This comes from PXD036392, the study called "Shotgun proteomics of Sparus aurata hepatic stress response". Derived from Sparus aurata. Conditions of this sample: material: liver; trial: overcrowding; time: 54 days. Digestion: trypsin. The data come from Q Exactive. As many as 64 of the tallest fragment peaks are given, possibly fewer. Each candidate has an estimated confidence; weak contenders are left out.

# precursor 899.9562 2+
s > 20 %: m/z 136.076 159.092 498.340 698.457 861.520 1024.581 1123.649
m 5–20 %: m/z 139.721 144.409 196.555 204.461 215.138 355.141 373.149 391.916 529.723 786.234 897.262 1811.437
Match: EGWDSTVYYTVPLIR
Conf.: 0.90
Error: +2.3 ppm | Bond coverage: 6 of 14 | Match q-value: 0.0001 | Protein match: Nipsnap homolog 1 (C. elegans) (NIPSNAP1, A0A671XKU5) | Protein positions: 288-302 | Taxon: Sparus aurata | Residues the ladder does not order: E1-W3, D4-T6, T10-V11, P12-R15
Assignments: 136.076 is imm. Y, 159.092 is imm. W, 355.141 is b(3)-H2O, 373.149 is b(3), 498.340 is y(4), 698.457 is y(6), 861.520 is y(7), 1024.581 is y(8), 1123.649 is y(9)